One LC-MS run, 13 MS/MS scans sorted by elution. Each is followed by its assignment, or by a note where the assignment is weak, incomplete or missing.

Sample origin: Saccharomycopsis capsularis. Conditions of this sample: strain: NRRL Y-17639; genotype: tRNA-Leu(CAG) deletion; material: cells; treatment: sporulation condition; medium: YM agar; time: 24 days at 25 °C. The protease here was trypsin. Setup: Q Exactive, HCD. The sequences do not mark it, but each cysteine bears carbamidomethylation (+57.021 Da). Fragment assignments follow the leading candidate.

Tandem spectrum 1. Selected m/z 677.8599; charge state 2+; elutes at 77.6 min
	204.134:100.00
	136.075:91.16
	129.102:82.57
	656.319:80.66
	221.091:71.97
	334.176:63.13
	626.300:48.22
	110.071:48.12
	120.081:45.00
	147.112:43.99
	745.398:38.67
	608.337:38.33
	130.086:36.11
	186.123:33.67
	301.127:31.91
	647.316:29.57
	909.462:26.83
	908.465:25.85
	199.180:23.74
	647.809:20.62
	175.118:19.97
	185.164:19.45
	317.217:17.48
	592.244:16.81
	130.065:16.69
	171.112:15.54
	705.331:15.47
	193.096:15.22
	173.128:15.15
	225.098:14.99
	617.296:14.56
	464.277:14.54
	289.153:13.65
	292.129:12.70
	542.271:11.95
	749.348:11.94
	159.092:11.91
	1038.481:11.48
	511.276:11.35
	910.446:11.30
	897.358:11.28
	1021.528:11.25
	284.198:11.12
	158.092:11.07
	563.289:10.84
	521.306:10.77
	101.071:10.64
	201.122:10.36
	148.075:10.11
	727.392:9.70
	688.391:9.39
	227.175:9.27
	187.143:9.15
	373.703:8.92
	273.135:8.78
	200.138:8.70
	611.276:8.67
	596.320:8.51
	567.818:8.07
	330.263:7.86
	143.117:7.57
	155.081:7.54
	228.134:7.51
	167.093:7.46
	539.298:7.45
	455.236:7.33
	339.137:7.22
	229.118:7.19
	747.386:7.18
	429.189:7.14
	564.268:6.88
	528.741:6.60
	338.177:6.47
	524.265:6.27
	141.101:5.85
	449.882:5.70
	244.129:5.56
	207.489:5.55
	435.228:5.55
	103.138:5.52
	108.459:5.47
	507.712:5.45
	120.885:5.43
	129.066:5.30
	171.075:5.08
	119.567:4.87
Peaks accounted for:
147.112  y1
204.134  y2
317.217  y3
521.306  y5
608.337  y6
745.398  y7
908.465  y8
511.276  y9++
567.818  y10++
221.091  b2
334.176  b3
747.386  b6
129.102  y1-H2O
130.086  y1-NH3
186.123  y2-H2O
727.392  y7-H2O
193.096  a2
143.117  int(GL-CO)
171.112  int(GL)
199.180  int(LI-CO)
225.098  int(HS)
227.175  int(LI)
273.135  int(YH-CO)
284.198  int(GLI)
292.129  int(SGF)
301.127  int(YH)
429.189  int(HSGF)
110.071  imm. H
120.081  imm. F
136.075  imm. Y
909.462  y8 isotope
Top candidate: YGLIYHSGFIGK (confidence 99%)

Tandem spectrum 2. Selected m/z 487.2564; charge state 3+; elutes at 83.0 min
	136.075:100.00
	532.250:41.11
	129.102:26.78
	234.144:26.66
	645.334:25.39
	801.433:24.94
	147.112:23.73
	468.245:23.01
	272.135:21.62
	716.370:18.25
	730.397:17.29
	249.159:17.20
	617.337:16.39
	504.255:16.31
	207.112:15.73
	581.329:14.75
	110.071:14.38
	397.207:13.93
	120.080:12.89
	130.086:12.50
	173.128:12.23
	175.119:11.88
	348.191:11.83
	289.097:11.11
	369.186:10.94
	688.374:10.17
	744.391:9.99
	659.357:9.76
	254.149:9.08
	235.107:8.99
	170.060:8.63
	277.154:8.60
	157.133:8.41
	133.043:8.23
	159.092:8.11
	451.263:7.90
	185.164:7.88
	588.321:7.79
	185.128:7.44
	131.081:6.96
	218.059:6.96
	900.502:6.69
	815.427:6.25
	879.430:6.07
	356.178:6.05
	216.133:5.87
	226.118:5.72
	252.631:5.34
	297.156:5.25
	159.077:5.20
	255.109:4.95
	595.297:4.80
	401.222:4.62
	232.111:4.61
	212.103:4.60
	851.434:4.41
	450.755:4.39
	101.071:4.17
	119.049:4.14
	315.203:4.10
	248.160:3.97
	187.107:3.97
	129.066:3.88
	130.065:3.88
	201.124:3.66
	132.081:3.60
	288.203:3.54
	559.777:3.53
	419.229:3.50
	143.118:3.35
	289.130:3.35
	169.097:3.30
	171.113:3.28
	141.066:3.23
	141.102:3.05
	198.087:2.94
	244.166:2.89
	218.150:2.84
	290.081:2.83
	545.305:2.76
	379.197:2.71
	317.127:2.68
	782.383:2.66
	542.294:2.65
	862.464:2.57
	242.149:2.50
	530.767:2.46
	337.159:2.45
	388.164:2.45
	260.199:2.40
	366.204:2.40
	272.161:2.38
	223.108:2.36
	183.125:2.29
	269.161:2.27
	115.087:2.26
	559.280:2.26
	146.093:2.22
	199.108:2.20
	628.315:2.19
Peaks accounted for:
147.112  y1
234.144  y2
397.207  y3
199.108  y3++
468.245  y4
581.329  y5
744.391  y6
815.427  y7
272.135  b2
369.186  b3
532.250  b4
645.334  b5
716.370  b6
879.430  b7
129.102  y1-H2O
130.086  y1-NH3
216.133  y2-H2O
379.197  y3-H2O
255.109  b2-NH3
504.255  a4
617.337  a5
688.374  a6
851.434  a7
157.133  int(LA-CO)
185.128  int(LA)
207.112  int(AY-CO)
235.107  int(AY)
249.159  int(YL-CO)
277.154  int(YL)
348.191  int(YLA)
419.229  int(AYIA)
136.075  imm. Y
Top candidate: RDPYLAYIAYSK (confidence 99%)

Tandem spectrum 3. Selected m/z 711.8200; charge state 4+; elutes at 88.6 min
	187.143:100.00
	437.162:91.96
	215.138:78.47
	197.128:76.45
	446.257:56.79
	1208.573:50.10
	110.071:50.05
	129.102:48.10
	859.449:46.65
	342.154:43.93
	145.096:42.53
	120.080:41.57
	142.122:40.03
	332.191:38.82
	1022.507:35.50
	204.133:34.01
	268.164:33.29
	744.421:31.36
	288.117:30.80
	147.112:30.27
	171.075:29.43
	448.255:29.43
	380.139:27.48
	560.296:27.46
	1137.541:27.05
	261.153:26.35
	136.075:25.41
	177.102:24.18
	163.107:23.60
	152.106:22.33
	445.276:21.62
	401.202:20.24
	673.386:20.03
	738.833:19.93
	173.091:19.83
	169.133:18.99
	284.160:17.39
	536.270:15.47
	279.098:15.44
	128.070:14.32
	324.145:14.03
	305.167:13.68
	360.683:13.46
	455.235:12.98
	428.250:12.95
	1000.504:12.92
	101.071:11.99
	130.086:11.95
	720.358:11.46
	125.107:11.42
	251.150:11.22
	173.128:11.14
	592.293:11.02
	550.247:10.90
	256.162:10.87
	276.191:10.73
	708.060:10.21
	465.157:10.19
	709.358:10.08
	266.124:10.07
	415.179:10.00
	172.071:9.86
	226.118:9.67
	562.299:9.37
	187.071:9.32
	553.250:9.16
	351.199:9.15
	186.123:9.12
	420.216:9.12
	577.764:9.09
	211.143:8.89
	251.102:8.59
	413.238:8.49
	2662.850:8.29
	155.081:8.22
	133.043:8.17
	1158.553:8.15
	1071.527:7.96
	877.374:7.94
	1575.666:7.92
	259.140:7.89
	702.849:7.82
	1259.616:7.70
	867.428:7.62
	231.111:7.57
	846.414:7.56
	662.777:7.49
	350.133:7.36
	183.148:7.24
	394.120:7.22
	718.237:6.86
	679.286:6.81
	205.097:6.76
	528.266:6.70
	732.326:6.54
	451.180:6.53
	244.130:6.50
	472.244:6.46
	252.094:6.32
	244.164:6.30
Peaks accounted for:
147.112  y1
204.133  y2
351.199  y3
448.255  y4
562.299  y5
709.358  y6
846.414  y7
472.244  y8++
1000.504  y9
1071.527  y10
536.270  y10++
1158.553  y11
1259.616  y12
738.833  y14++
205.097  b2
342.154  b3
455.235  b4
592.293  b5
720.358  b6
360.683  b6++
867.428  b7
129.102  y1-H2O
130.086  y1-NH3
186.123  y2-H2O
324.145  b3-H2O
177.102  a2
226.118  int(AGP)
101.071  imm. Q
110.071  imm. H
120.080  imm. F
133.043  imm. C(cam)
Top candidate: GFHIHQFGDNTNGCTSAGPHFNPFGK (confidence 99%)

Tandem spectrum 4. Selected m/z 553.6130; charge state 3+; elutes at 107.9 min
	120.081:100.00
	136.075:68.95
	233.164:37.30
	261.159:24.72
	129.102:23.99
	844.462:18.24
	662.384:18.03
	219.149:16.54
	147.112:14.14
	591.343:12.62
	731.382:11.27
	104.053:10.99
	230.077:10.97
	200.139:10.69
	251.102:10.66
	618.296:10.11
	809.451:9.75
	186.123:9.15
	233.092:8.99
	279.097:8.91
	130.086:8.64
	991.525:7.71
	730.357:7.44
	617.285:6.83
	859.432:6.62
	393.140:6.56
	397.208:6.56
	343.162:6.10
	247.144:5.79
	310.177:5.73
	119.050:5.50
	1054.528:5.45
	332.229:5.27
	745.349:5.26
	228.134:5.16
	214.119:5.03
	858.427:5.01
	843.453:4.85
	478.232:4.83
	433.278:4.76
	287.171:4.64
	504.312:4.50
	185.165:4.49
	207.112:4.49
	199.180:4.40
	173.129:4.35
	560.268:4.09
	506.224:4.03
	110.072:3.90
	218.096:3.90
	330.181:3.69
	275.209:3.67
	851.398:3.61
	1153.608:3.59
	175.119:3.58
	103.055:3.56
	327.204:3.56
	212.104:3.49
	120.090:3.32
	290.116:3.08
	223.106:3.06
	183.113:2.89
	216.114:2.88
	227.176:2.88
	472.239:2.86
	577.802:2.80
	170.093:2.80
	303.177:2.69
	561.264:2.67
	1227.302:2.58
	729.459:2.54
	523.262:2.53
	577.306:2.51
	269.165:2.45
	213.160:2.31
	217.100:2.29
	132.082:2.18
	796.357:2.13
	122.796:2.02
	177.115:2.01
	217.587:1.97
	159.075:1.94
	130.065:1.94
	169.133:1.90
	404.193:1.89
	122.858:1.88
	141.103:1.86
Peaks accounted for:
147.112  y1
275.209  y2
332.229  y3
433.278  y4
504.312  y5
591.343  y6
662.384  y7
809.451  y8
1054.528  y10
1153.608  y11
577.306  y11++
279.097  b2
393.140  b3
506.224  b4
129.102  y1-H2O
130.086  y1-NH3
287.171  y6-H2O++
251.102  a2
478.232  a4
159.075  int(AS)
185.165  int(LV-CO)
186.123  int(GK)
200.139  int(NL-CO)
213.160  int(LV)
214.119  int(VN)
228.134  int(NL)
230.077  int(DN)
327.204  int(NLV)
343.162  int(DNL)
104.053  imm. M
120.081  imm. F
136.075  imm. Y
Top candidate: YDNLVNMFASATGKK (confidence 99%)

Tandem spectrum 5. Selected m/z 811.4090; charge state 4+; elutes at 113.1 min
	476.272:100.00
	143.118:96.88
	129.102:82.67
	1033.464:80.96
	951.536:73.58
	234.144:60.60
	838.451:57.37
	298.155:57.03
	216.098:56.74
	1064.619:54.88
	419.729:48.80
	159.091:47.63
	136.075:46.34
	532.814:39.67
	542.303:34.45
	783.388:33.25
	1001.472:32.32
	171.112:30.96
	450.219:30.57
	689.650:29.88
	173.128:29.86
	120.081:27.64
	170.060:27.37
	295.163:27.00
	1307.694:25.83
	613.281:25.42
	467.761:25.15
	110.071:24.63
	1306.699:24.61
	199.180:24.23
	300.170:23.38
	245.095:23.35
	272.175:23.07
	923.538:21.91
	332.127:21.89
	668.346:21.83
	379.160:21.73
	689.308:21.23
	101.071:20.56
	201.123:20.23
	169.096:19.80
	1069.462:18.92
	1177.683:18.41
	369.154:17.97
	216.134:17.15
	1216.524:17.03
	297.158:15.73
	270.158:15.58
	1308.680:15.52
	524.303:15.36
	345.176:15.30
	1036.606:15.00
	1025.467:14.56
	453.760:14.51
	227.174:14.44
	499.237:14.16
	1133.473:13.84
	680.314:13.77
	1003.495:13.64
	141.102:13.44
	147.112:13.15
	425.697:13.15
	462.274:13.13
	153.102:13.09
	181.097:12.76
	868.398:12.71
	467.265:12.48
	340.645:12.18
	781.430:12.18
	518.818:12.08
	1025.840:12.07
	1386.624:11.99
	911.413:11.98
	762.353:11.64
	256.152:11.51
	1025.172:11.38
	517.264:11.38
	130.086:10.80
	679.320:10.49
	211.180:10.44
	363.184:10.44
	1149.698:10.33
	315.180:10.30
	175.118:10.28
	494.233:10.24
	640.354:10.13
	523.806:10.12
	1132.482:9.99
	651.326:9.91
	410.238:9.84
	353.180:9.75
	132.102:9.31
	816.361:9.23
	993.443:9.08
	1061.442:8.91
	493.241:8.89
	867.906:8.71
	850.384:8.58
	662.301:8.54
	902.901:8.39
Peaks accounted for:
147.112  y1
234.144  y2
363.184  y3
450.219  y4
613.281  y5
783.388  y7
762.353  y14++
867.906  y16++
911.413  y17++
1033.464  y19++
689.308  y19+++
171.112  b2
542.303  b5
838.451  b8
419.729  b8++
951.536  b9
476.272  b9++
1064.619  b10
532.814  b10++
129.102  y1-H2O
130.086  y1-NH3
216.134  y2-H2O
345.176  y3-H2O
902.901  y17-NH3++
1001.472  y19-CH4SO++
153.102  b2-H2O
467.265  b9-H2O++
467.761  b9-NH3++
523.806  b10-H2O++
143.118  a2
923.538  a9
141.102  int(PA-CO)
169.096  int(PA)
199.180  int(LL-CO)
216.098  int(NT)
227.174  int(LL)
245.095  int(PM[Oxidation])
332.127  int(PM[Oxidation]S)
410.238  int(PAQL)
101.071  imm. Q
110.071  imm. H
120.081  imm. F
136.075  imm. Y
Top candidate: GINTRPAQLLLPM[Oxidation]SPNHGLFGNDGLYSESK (confidence 99%)

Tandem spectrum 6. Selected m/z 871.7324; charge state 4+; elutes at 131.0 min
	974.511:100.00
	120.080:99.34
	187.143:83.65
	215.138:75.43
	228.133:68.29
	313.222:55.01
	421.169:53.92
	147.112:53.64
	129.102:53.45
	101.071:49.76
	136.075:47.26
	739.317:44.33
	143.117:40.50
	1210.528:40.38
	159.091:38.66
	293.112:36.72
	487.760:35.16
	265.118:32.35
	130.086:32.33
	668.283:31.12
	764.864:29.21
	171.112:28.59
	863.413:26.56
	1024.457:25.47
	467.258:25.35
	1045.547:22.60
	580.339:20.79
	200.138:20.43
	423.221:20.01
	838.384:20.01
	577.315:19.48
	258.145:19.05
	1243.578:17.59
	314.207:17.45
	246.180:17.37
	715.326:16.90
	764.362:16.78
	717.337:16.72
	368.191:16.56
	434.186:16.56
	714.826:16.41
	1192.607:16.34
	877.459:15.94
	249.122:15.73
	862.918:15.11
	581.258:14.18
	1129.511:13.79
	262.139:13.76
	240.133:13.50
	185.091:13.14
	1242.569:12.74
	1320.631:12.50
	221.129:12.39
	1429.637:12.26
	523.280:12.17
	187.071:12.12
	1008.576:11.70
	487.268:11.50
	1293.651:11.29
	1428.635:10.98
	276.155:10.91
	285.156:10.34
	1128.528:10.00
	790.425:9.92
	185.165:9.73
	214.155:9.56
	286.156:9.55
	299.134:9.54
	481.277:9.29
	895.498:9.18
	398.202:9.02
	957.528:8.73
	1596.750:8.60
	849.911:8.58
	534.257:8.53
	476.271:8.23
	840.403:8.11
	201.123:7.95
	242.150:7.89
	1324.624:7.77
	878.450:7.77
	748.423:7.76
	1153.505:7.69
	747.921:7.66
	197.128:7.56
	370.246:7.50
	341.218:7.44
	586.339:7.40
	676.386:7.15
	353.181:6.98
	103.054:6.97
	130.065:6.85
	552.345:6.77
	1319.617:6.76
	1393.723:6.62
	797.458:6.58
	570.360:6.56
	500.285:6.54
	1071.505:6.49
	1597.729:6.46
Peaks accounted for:
147.112  y1
246.180  y2
476.271  y4
577.315  y5
676.386  y6
790.425  y7
877.459  y8
974.511  y9
487.760  y9++
1045.547  y10
523.280  y10++
1192.607  y11
1293.651  y12
171.112  b2
228.133  b3
341.218  b4
129.102  y1-H2O
130.086  y1-NH3
481.277  b6-H2O
580.339  b7-H2O
143.117  a2
200.138  a3
313.222  a4
240.133  int(GTV-H2O)
258.145  int(GTV)
285.156  int(GGIG)
299.134  int(PSN)
370.246  int(IKAG)
398.202  int(PSNV)
120.080  imm. F
Top candidate: IGGIGTVPVGRVETGVIKAGMVVTFAPSNVTTEVK (confidence 90%)

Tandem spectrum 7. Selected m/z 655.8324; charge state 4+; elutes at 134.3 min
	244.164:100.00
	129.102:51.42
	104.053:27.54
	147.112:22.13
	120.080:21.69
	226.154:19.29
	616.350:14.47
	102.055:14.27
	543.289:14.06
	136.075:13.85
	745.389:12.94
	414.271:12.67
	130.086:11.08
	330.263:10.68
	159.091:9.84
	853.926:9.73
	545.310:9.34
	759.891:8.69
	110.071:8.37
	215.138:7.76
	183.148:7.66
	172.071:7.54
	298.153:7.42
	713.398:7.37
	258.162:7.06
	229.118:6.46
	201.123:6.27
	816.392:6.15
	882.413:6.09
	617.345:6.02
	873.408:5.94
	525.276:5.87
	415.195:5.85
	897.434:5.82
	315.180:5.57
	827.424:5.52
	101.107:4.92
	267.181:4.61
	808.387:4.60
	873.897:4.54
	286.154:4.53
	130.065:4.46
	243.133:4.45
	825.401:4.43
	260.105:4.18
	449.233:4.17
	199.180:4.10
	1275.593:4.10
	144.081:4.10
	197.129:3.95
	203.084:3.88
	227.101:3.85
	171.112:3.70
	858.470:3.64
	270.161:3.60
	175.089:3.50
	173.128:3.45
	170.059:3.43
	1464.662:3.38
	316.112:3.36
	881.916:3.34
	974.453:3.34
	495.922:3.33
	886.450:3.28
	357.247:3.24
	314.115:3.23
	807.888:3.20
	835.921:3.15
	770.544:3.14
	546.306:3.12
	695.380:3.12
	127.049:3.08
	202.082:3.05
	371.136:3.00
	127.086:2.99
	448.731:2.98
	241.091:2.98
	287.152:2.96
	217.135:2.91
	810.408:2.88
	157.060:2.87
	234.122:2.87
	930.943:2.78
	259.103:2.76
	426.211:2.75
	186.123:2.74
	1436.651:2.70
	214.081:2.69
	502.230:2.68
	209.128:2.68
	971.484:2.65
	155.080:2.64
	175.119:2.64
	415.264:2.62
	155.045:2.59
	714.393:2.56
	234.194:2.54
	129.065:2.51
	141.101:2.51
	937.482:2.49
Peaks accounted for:
147.112  y1
244.164  y2
357.247  y3
414.271  y4
853.926  y15++
897.434  y16++
315.180  b2
543.289  b4
713.398  b6
827.424  b7
971.484  b9
759.891  b13++
825.401  b22+++
129.102  y1-H2O
130.086  y1-NH3
226.154  y2-H2O
974.453  y18-NH3++
298.153  b2-NH3
525.276  b4-H2O
695.380  b6-H2O
810.408  b7-NH3
448.731  b8-H2O++
449.233  b8-NH3++
101.107  a1
171.112  int(IG)
172.071  int(GN)
201.123  int(VE-CO)
202.082  int(NS)
215.138  int(EI-CO)
227.101  int(PE)
229.118  int(VE)
241.091  int(GNS-H2O)
243.133  int(EI)
259.103  int(GNS)
286.154  int(WV)
415.195  int(WVE)
102.055  imm. E
104.053  imm. M
120.080  imm. F
159.091  imm. W
Top candidate: KWVEIGNSGM[Oxidation]FRPEM[Oxidation]LEGLGLPK (confidence 90%)

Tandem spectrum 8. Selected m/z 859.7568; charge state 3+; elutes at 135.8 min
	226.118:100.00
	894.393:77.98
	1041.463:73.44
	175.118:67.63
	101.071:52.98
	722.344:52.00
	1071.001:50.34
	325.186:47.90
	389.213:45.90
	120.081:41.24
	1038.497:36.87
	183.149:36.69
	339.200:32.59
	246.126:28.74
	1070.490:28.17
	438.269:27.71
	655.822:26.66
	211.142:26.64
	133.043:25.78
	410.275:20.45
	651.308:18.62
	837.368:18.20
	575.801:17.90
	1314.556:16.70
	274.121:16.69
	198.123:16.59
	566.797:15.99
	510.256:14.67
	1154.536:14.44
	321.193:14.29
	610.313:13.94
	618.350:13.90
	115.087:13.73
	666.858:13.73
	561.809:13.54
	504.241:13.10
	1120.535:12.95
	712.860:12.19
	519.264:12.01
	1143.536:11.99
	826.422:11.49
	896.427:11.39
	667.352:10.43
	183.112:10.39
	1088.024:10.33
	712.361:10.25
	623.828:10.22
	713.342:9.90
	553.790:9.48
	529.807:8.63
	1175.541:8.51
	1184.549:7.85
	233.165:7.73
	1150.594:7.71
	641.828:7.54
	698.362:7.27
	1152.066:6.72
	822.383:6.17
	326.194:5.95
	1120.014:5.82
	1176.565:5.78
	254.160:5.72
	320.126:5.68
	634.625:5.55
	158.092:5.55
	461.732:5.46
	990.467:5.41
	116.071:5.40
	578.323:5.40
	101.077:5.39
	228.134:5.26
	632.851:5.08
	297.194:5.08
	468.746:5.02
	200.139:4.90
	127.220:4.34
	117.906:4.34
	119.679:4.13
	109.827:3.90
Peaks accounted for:
175.118  y1
389.213  y3
504.241  y4
651.308  y5
722.344  y6
837.368  y7
894.393  y8
1041.463  y9
1154.536  y10
1314.556  y11
1070.490  y18++
1120.014  y19++
211.142  b2
339.200  b3
438.269  b4
1150.594  b10
575.801  b10++
712.361  b12++
158.092  y1-NH3
1038.497  y18-CH4SO++
1088.024  y19-CH4SO++
1175.541  y20-NH3++
321.193  b3-H2O
566.797  b10-H2O++
623.828  b11-NH3++
183.149  a2
410.275  a4
198.123  int(PQ-CO)
200.139  int(QV-CO)
226.118  int(PQ)
228.134  int(QV)
246.126  int(IC-CO)
254.160  int(PR)
274.121  int(IC)
325.186  int(PQV)
101.071  imm. Q
120.081  imm. F
133.043  imm. C(cam)
712.860  b12++ isotope
1071.001  y18++ isotope
Top candidate: LPQVPRPNM[Oxidation]TICIFGDAFDVDR (confidence 99%)

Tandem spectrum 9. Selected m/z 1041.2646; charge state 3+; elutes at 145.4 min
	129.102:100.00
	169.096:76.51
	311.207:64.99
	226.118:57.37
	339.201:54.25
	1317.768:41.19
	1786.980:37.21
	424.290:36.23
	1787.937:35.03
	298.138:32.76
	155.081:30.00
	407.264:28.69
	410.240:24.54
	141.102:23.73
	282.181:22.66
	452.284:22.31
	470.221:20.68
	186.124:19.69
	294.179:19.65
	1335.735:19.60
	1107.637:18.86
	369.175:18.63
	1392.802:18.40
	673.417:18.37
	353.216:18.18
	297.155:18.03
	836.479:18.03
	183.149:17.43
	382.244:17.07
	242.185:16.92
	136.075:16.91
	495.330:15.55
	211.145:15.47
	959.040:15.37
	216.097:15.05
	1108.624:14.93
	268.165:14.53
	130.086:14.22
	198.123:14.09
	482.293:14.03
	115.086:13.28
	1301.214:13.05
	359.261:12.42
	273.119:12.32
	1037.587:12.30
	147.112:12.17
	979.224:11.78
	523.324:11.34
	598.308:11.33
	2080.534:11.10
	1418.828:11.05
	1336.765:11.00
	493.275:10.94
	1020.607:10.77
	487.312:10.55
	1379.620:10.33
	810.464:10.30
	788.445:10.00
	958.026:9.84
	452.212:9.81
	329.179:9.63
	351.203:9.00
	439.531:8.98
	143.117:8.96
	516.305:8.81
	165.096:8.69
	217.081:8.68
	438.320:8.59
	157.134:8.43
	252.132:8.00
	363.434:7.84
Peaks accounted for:
147.112  y1
359.261  y3
487.312  y4
673.417  y6
836.479  y7
1020.607  y9
1107.637  y10
1317.768  y12
1418.828  y13
1786.980  y17
958.026  y18++
1335.735  y26++
268.165  b3
339.201  b4
452.284  b5
523.324  b6
129.102  y1-H2O
130.086  y1-NH3
410.240  y7-NH3++
143.117  a2
311.207  a4
424.290  a5
495.330  a6
226.118  int(GPA)
273.119  int(TGN)
282.181  int(PAL)
298.138  int(PAE)
329.179  int(SQL)
353.216  int(PALA)
369.175  int(PAEA)
470.221  int(PAEAT)
482.293  int(PLSAL)
136.075  imm. Y
Top candidate: IGPALATGNTVVLKPAEATPLSALYVSQLVK (confidence 90%)

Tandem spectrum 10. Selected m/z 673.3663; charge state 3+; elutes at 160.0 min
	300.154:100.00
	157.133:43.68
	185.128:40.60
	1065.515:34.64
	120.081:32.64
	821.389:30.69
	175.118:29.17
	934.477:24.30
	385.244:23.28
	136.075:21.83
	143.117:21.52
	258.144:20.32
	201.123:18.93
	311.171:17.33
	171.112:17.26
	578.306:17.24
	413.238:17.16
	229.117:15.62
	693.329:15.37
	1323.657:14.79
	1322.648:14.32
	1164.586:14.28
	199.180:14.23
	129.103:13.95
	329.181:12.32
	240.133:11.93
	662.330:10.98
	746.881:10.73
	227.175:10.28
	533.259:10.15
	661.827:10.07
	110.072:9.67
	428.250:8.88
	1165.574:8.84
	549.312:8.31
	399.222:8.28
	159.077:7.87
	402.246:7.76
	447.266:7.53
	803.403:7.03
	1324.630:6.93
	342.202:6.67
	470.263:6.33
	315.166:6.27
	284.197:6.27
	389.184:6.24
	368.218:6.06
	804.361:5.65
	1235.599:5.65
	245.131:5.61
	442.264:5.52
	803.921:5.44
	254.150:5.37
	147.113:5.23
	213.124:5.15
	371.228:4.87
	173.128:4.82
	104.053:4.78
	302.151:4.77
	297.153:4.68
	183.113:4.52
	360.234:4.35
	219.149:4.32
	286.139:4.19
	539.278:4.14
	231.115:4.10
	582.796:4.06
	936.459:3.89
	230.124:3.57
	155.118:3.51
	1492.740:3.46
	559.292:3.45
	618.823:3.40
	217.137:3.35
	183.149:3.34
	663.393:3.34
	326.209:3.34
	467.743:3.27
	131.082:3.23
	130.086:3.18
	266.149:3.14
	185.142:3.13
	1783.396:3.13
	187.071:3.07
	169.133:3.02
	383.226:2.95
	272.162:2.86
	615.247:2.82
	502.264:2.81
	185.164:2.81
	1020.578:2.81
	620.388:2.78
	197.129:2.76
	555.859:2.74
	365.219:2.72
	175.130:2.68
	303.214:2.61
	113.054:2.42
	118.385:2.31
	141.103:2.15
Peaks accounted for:
175.118  y1
303.214  y2
360.234  y3
447.266  y4
578.306  y5
693.329  y6
821.389  y7
934.477  y8
467.743  y8++
1065.515  y9
533.259  y9++
1164.586  y10
582.796  y10++
1322.648  y12
661.827  y12++
746.881  y14++
185.128  b2
300.154  b3
413.238  b4
804.361  y7-NH3
157.133  a2
272.162  a3
385.244  a4
131.082  int(SA-CO)
143.117  int(IG-CO)
159.077  int(SA)
171.112  int(IG)
173.128  int(IS-CO)
183.113  int(IS-H2O)
187.071  int(AD)
199.180  int(LI-CO)
201.123  int(IS)
217.137  int(MI-CO)
227.175  int(LI)
229.117  int(DL)
231.115  int(VM)
240.133  int(GIS-H2O)
245.131  int(MI)
258.144  int(GIS)
284.197  int(LIG)
302.151  int(AVM)
329.181  int(GISA)
342.202  int(DLI)
371.228  int(IGIS)
389.184  int(SAVM)
399.222  int(DLIG)
104.053  imm. M
662.330  y12++ isotope
1323.657  y12 isotope
Top candidate: IADLIGISAVMIQDMSGKR (confidence 99%)

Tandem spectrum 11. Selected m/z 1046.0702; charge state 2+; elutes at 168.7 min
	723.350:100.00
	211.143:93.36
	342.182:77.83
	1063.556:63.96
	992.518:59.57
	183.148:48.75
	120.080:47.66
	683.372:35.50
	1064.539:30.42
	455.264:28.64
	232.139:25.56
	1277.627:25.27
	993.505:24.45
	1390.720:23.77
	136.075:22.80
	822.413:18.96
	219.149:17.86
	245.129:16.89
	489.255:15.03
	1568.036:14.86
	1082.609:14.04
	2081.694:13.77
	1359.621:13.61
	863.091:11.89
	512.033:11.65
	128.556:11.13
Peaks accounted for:
232.139  y2
723.350  y7
822.413  y8
992.518  y10
1063.556  y11
1390.720  y14
219.149  a2
183.148  int(PI-CO)
211.143  int(PI)
245.129  int(IM)
342.182  int(PIM)
455.264  int(PIML)
683.372  int(PIMLLD)
120.080  imm. F
Top candidate: FVPIMLLDVAGLVPGAHEGR (confidence 90%)

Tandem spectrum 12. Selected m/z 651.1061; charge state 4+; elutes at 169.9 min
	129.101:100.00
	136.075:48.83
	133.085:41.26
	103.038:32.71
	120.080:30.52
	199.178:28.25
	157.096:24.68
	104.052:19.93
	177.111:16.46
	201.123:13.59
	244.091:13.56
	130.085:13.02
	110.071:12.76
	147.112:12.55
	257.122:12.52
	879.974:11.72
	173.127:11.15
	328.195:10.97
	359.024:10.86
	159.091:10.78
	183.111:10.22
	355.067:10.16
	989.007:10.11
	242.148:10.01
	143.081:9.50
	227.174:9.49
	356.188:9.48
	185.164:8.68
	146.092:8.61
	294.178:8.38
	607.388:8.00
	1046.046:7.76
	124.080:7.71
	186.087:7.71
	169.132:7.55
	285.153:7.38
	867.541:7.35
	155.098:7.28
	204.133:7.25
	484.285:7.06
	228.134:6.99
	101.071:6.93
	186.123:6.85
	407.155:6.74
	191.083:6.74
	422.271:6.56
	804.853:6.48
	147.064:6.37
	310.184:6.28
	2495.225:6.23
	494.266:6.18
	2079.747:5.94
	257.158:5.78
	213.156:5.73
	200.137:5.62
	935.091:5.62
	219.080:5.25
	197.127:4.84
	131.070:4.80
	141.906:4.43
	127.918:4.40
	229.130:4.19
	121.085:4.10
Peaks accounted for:
147.112  y1
294.178  y2
422.271  y3
607.388  y5
867.541  y7
879.974  y14++
989.007  y16++
157.096  b2
228.134  b3
285.153  b4
356.188  b5
130.085  y1-NH3
494.266  b7-H2O
129.101  a2
200.137  a3
257.158  a4
328.195  a5
173.127  int(IS-CO)
183.111  int(IS-H2O)
185.164  int(VI-CO)
186.087  int(GAG)
186.123  int(GK)
191.083  int(SM-CO)
199.178  int(IL-CO)
201.123  int(IS)
213.156  int(VI)
219.080  int(SM)
227.174  int(IL)
242.148  int(QL)
244.091  int(DQ)
257.122  int(AGAG)
407.155  int(YDQ)
101.071  imm. Q
104.052  imm. M
120.080  imm. F
136.075  imm. Y
Top candidate: GVAGAGVISMYDQLQMILFGKKFK (confidence 90%)

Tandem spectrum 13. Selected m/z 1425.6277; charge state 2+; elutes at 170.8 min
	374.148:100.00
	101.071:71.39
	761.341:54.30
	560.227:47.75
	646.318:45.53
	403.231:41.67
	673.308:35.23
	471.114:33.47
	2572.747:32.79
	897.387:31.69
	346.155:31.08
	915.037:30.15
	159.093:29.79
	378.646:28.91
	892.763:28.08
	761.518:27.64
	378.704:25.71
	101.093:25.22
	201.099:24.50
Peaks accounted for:
761.341  y7
374.148  b3
560.227  b4
673.308  b5
346.155  a3
101.071  imm. Q
159.093  imm. W
Top candidate: MNQWLEMEIGITGGEEDGVNNEAADK (confidence 60%)